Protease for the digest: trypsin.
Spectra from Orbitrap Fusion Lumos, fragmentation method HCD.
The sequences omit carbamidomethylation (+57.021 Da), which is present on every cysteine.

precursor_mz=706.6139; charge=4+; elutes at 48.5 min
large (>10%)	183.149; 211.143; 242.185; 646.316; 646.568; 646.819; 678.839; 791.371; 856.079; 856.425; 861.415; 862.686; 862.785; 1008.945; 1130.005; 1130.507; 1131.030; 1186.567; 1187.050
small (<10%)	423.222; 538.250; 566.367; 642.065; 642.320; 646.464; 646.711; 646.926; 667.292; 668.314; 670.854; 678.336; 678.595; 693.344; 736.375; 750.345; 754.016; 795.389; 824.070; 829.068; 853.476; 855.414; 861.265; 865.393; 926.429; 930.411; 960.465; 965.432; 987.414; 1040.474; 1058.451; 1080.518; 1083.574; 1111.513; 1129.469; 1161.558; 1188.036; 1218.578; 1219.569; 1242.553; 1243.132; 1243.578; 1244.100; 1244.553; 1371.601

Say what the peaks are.
mz,ion
861.415,y_21 3+
646.819,y_21 4+ M+2
646.568,y_21 4+ M+1
646.316,y_21 4+
1008.945,y_17 2+
1130.507,y_18 2+ M+1
242.185,b_2
1186.567,y_19 2+
791.371,y_19 3+
1130.005,y_18 2+
566.367,int. PLLK[+114.0429]
1242.553,y_10
795.389,y_6
865.393,y_14 2+
1040.474,y_8
1111.513,y_9
667.292,y_5
678.336,y_22 4+
965.432,y_16 2+
423.222,y_3
1371.601,y_11
750.345,y_12 2+
926.429,y_7
538.250,y_4
829.068,y_20 3+

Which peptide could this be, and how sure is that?
1) IKPLLK[+114.0429]SAETEKEMANMKEDFEK (confidence 95%)
2) IK[+114.0429]PLLKSAETEKEMANMKEDFEK (confidence 5%)